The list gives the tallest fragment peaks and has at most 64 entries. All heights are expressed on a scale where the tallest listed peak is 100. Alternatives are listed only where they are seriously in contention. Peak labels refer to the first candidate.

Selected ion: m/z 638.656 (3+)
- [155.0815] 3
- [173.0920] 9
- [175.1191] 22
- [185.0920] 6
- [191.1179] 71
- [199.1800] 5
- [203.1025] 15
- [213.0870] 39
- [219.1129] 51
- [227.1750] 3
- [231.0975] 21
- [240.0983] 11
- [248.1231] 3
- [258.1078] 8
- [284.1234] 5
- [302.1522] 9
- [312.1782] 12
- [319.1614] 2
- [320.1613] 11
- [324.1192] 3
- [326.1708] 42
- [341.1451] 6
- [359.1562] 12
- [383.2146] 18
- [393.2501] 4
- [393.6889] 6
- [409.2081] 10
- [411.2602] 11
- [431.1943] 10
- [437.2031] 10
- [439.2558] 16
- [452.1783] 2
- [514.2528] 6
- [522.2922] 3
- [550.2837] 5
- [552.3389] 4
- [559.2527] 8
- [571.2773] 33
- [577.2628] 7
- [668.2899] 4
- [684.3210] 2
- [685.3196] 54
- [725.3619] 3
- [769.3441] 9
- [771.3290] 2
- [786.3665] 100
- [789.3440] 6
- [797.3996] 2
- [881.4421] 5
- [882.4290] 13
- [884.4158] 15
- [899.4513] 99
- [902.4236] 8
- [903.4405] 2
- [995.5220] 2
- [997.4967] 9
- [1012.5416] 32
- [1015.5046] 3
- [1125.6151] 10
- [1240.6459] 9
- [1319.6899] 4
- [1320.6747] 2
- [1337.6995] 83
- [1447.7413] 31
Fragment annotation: 155.0815 [int AT-H2O]; 173.0920 [int AT]; 175.1191 [y1]; 185.0920 [int PD-CO]; 191.1179 [a2]; 199.1800 [int LI-CO]; 203.1025 [int TE-CO]; 213.0870 [int PD]; 219.1129 [b2]; 227.1750 [int LI]; 231.0975 [int TE]; 240.0983 [int EQ-H2O]; 258.1078 [int EQ]; 302.1522 [b3-H2O]; 312.1782 [y2]; 320.1613 [b3]; 326.1708 [int PDL]; 341.1451 [int QPD]; 359.1562 [int TEQ]; 383.2146 [y3]; 393.6889 [y7++]; 431.1943 [b4-H2O]; 439.2558 [int PDLI]; 514.2528 [y4]; 552.3389 [int PDLIL]; 559.2527 [b5-H2O]; 571.2773 [y5]; 577.2628 [b5]; 668.2899 [y6-NH3]; 685.3196 [y6]; 769.3441 [y7-NH3]; 771.3290 [b7-H2O]; 786.3665 [y7]; 789.3440 [b7]; 881.4421 [y8-H2O]; 882.4290 [y8-NH3]; 884.4158 [b8-H2O]; 899.4513 [y8]; 902.4236 [b8]; 997.4967 [b9-H2O]; 1012.5416 [y9]; 1015.5046 [b9]; 1125.6151 [y10]; 1240.6459 [y11]; 1319.6899 [y12-H2O]; 1320.6747 [y12-NH3]; 1337.6995 [y12]; 1447.7413 [y13-H2O]
Peptide call: FATEQPDLILTNGMAHR
How sure: 0.99
Modifications: none
Monoisotopic mass: 1912.9465 Da
Matched intensity: 93%
Bond coverage: 14 of 16
Protein: Copper-containing nitrite reductase (nirK, A0A060HKX3)
Protein positions: 204-220
Species: Nitrososphaera viennensis
Observed mass: 1912.946 Da
Stretches of unproven order: F1-A2, E4-Q5

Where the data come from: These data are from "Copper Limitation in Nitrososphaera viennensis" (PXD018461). Species sampled: Nitrososphaera viennensis EN76. Conditions of this sample: strain: EN76; material: cells; treatment: copper limitation (TETA chelator); time: 13 days; extract: TRIzol protein extract. Proteolytic enzyme: trypsin. Source instrument: Q Exactive Plus. Peaks come from MaxQuant's processed lists, in which most multiply charged fragments are given as 1+.